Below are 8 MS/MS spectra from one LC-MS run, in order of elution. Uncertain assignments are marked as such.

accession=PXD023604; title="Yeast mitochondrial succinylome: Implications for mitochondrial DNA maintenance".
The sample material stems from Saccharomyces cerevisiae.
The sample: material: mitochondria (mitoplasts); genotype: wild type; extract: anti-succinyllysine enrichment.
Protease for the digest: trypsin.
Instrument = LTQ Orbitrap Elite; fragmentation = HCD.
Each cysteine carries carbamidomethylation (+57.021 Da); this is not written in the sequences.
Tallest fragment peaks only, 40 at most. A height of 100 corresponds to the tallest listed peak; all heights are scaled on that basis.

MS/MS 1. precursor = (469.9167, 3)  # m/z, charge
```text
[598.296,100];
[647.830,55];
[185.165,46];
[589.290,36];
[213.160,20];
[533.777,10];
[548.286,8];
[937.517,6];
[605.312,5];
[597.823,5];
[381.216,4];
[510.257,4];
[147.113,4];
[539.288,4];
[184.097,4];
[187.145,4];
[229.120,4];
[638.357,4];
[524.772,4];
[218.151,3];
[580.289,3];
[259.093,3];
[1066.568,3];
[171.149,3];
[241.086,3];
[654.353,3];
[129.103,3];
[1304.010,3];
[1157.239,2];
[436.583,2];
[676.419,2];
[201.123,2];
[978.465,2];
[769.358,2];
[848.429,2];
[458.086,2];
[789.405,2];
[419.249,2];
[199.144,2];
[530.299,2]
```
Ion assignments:
m/z 147.11: y1
m/z 218.15: y2
m/z 381.22: y3
m/z 510.26: y4
m/z 638.36: y5
m/z 937.52: y7
m/z 533.78: y8^2+
m/z 598.30: y9^2+
m/z 647.83: y10^2+
m/z 213.16: b2
m/z 129.10: y1-H2O
m/z 201.12: y2-NH3
m/z 524.77: y8-H2O^2+
m/z 589.29: y9-H2O^2+
m/z 185.17: a2
m/z 229.12: int. VE
m/z 259.09: int. EE
Proposed peptide: LVEEAK[Succinyl]KEYAK
Probability correct: 95%
Formula: C63H102N14O22 | Intensity explained: 82% | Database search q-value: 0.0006

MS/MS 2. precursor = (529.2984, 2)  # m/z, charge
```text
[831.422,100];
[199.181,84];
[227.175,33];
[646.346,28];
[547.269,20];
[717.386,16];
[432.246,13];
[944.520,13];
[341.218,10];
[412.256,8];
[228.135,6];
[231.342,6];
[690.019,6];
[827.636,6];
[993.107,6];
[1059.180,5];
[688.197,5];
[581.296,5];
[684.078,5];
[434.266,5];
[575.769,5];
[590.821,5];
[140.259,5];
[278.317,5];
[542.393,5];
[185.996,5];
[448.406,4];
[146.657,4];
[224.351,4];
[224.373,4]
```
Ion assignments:
m/z 432.25: y3
m/z 547.27: y4
m/z 646.35: y5
m/z 717.39: y6
m/z 831.42: y7
m/z 944.52: y8
m/z 227.18: b2
m/z 341.22: b3
m/z 412.26: b4
m/z 199.18: a2
m/z 228.14: int. IN
Proposed peptide: LINAVDGK[Succinyl]K
Probability correct: 85%
Could also be: LINAVDGKK[Succinyl] (confidence 15%)
Formula: C46H80N12O16 | Intensity explained: 78% | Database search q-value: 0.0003

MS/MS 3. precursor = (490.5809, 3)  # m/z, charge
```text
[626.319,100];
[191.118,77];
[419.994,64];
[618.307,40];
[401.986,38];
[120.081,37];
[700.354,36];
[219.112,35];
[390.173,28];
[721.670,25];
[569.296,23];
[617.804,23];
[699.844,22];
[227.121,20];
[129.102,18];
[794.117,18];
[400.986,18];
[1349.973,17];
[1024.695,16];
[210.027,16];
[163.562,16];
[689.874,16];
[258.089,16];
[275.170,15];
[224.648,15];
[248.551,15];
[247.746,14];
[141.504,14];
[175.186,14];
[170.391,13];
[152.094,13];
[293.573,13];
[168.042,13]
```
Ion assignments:
m/z 275.17: y2
m/z 618.31: y4
m/z 569.30: y8^2+
m/z 626.32: y9^2+
m/z 699.84: y10^2+
m/z 219.11: b2
m/z 129.10: y1-H2O
m/z 617.80: y9-NH3^2+
m/z 191.12: a2
m/z 120.08: imm. F
Proposed peptide: AFNDKYIK[Succinyl]DQK
Probability correct: 95%
Formula: C66H100N16O22 | Intensity explained: 45% | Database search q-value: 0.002

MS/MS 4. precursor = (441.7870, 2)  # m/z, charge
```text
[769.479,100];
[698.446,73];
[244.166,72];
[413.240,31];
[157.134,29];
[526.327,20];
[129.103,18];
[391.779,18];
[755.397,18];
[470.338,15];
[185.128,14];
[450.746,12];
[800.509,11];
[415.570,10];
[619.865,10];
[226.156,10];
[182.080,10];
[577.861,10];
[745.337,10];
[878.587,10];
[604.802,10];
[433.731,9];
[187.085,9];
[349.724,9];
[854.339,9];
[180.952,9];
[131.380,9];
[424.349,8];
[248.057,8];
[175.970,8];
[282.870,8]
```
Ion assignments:
m/z 244.17: y2
m/z 470.34: y4
m/z 698.45: y5
m/z 349.72: y5^2+
m/z 769.48: y6
m/z 185.13: b2
m/z 413.24: b3
m/z 526.33: b4
m/z 129.10: y1-H2O
m/z 226.16: y2-H2O
m/z 157.13: a2
Proposed peptide: IAK[Succinyl]LLPK
Probability correct: 99%
Formula: C42H75N9O11 | Intensity explained: 65% | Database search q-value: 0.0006

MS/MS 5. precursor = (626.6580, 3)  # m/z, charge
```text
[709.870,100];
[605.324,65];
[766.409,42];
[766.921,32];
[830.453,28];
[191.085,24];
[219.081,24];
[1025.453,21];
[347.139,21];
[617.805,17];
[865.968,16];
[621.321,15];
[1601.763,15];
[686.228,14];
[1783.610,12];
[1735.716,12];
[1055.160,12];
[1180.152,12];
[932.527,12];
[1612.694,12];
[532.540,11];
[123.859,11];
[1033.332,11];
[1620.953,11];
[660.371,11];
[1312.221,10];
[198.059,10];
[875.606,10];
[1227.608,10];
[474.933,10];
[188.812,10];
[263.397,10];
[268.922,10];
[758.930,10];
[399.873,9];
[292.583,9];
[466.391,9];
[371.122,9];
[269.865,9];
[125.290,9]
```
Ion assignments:
m/z 932.53: y7
m/z 709.87: y11^2+
m/z 766.41: y12^2+
m/z 830.45: y13^2+
m/z 865.97: y14^2+
m/z 219.08: b2
m/z 347.14: b3
m/z 191.09: a2
m/z 605.32: prec-CH4SO^3+
Proposed peptide: M[Oxidation]AQIPNFQKNLSSRK[Succinyl]
Probability correct: 75%
Could also be: M[Oxidation]AQIPNFQK[Succinyl]NLSSRK (confidence 10%)

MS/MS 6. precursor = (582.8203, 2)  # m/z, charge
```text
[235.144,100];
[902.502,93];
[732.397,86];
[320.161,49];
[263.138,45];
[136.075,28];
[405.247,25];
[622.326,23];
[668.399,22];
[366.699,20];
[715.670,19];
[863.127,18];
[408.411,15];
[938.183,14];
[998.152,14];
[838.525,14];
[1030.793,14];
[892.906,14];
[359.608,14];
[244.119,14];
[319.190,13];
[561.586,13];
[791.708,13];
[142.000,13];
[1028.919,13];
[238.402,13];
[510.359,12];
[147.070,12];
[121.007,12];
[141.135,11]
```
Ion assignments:
m/z 732.40: y5
m/z 366.70: y5^2+
m/z 902.50: y7
m/z 263.14: b2
m/z 320.16: b3
m/z 668.40: y5-CH4SO
m/z 235.14: a2
m/z 136.08: imm. Y
Proposed peptide: YVGLPK[Succinyl]LM[Oxidation]K
Probability correct: 50%
Could also be: YVGLPKLM[Oxidation]K[Succinyl] (confidence 40%)

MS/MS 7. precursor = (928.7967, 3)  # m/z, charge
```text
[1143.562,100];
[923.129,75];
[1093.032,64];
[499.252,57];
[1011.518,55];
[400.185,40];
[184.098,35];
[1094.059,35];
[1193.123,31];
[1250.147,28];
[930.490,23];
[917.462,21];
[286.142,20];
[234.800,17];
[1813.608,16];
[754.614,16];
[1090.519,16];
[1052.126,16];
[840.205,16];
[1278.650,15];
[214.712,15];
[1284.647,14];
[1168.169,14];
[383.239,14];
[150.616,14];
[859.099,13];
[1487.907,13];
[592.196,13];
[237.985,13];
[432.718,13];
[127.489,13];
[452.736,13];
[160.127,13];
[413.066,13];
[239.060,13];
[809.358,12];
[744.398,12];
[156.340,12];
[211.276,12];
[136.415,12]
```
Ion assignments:
m/z 1011.52: y18^2+
m/z 1093.03: y19^2+
m/z 1143.56: y20^2+
m/z 1193.12: y21^2+
m/z 1250.15: y22^2+
m/z 1278.65: y23^2+
m/z 286.14: b2
m/z 400.19: b3
m/z 499.25: b4
m/z 923.13: prec-NH3^3+
Proposed peptide: K[Succinyl]GNVTYYEAEATSINPDRNTVTIK
Probability correct: 90%
Formula: C120H190N32O44 | Intensity explained: 51% | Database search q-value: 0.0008

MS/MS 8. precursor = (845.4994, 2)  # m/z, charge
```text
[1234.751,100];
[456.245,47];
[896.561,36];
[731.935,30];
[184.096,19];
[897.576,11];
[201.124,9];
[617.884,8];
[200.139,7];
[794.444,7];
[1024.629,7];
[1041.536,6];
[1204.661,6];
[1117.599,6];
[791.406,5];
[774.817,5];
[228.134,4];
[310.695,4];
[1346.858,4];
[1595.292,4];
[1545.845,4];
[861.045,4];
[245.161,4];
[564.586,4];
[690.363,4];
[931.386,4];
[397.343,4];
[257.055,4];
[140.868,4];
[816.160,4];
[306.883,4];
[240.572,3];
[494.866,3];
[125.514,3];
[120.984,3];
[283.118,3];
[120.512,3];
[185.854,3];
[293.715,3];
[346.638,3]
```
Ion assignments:
m/z 896.56: y8
m/z 1024.63: y9
m/z 1234.75: y11
m/z 617.88: y11^2+
m/z 731.94: y12^2+
m/z 228.13: b2
m/z 456.25: b3
m/z 794.44: b6
m/z 200.14: a2
Proposed peptide: NIK[Succinyl]PLQPGELILVR
Probability correct: 90%
Formula: C77H132N20O22 | Intensity explained: 62% | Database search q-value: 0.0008